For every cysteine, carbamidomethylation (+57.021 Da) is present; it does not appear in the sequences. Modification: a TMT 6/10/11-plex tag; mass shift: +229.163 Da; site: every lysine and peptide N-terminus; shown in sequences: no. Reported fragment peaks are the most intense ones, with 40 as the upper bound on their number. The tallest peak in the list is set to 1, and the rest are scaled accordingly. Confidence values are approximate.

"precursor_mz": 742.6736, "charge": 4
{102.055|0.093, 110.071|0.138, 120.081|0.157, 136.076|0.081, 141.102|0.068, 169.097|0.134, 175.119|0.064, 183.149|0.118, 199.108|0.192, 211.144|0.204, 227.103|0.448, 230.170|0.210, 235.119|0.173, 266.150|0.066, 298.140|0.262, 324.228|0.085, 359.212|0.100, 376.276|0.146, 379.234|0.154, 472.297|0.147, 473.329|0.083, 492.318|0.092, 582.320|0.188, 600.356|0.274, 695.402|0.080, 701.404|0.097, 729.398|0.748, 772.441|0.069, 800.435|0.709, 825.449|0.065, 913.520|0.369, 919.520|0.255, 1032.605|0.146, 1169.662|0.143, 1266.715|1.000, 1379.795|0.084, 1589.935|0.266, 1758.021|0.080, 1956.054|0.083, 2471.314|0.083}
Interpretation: ELQEALPEAPAPLLPHITATSLLGTR, near certain, 99%
Modifications: only the fixed ones
Chemical formula: C131[13C]4H224N33[15N]O40
Error: +0.3 ppm
Explained intensity: 88%
Bonds covered: 14 of 25
Order not shown by the fragments: P7-A9, P10-A11, P12-L13, T18-T25
Fragment assignments:
102.055  imm E
110.071  imm H
141.102  int(AP-CO)
169.097  int(AP)
175.119  y1
183.149  int(LP-CO)
199.108  int(PE-CO)
211.144  int(LP)
227.103  int(PE)
230.170  whole tag
235.119  int(PH)
266.150  int(PAP)
298.140  int(PEA)
324.228  int(PLL)
359.212  b1
379.234  int(PAPL)
472.297  b2
492.318  int(PAPLL)
600.356  b3
701.404  a4
729.398  b4
772.441  a5
800.435  b5
913.520  b6
919.520  y9
1032.605  y10
1169.662  y11
1266.715  y12
1379.795  y13
1589.935  y15
1758.021  y17

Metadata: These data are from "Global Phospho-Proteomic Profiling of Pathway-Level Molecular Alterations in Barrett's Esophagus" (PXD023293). Organism: Homo sapiens. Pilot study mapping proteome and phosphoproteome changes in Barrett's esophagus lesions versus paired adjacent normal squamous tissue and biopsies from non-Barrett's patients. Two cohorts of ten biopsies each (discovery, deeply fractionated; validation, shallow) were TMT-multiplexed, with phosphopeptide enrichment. Sample details: material: esophageal biopsy; multiplexed: Barrett's esophagus, paired adjacent normal and non-Barrett's control biopsies. enzyme=trypsin. Spectra from Q Exactive HF-X. Note that fragments of known charge are reported as if singly charged.